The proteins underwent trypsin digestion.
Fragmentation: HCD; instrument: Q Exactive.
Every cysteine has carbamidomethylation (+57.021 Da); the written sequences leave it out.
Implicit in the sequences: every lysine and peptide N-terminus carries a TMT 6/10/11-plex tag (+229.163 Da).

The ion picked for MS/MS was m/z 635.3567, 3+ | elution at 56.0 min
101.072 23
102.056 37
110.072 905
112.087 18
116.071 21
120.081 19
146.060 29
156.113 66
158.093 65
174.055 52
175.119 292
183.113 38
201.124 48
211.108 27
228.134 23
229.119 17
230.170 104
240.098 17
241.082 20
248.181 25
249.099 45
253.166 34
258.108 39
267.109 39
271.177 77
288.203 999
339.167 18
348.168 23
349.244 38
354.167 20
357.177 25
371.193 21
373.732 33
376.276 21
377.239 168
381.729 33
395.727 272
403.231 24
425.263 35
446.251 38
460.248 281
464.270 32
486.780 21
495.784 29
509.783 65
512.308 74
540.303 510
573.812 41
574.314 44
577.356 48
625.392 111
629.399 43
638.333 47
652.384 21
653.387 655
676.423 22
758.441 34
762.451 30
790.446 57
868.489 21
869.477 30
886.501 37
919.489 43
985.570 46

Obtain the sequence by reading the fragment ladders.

The precursor appears at m/z 635.3567 with charge 3+; its neutral mass is 1903.048 Da.

y fragments, read from the C-terminus, starting with one water and one proton (19.018):
y1 175.119: +156.101 = R
y2 288.203: +113.084 = L/I
y3 403.231: +115.028 = D
y5 629.399: +226.168 = maybe L/I + L/I
y6 758.441: +129.042 = E
y7 886.501: +128.060 = Q
y8 985.570: +99.069 = V
The last y ion falls 918.49 short of MH+, which corresponds to a gap of unknown composition

Series: b; read from: N-terminus; start: a proton (1.007):
b1 377.239: +376.232 = F with the terminal +229.16
b2 540.303: +163.064 = Y
b3 653.387: +113.084 = L/I
b4 790.446: +137.059 = H
b5 919.489: +129.043 = E

Sequence with mass gaps: FYLHEVQE[226.168 Da]DLR. Mass does not tell L from I, so L stands for either.

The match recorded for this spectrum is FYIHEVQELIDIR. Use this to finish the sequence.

Gap 226.168 -> LI (226.168)
Calculated mass 1903.041 Da; observed 1903.048 Da.

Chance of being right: 99%
Annotation: 101.072 (immonium Q) | 102.056 (immonium E) | 110.072 (immonium H) | 112.087 (immonium R-NH3) | 120.081 (immonium F) | 158.093 (y1-NH3) | 175.119 (y1) | 201.124 (int. EV-CO) | 211.108 (int. EV-H2O) | 228.134 (int. VQ) | 229.119 (int. EV) | 230.170 (cleaved tag) | 240.098 (int. QE-H2O) | 249.099 (int. HE-H2O) | 258.108 (int. QE) | 267.109 (int. HE) | 271.177 (y2-NH3) | 288.203 (y2) | 339.167 (int. EVQ-H2O) | 349.244 (a1) | 357.177 (int. EVQ) | 371.193 (int. QEL) | 377.239 (b1) | 395.727 (b4++) | 403.231 (y3) | 460.248 (b5++) | 509.783 (b6++) | 512.308 (a2) | 540.303 (b2) | 573.812 (b7++) | 574.314 (b7++ isotope) | 625.392 (a3) | 629.399 (y5) | 638.333 (b8++) | 653.387 (b3) | 758.441 (y6) | 762.451 (a4) | 790.446 (b4) | 868.489 (y7-H2O) | 869.477 (y7-NH3) | 886.501 (y7) | 919.489 (b5) | 985.570 (y8)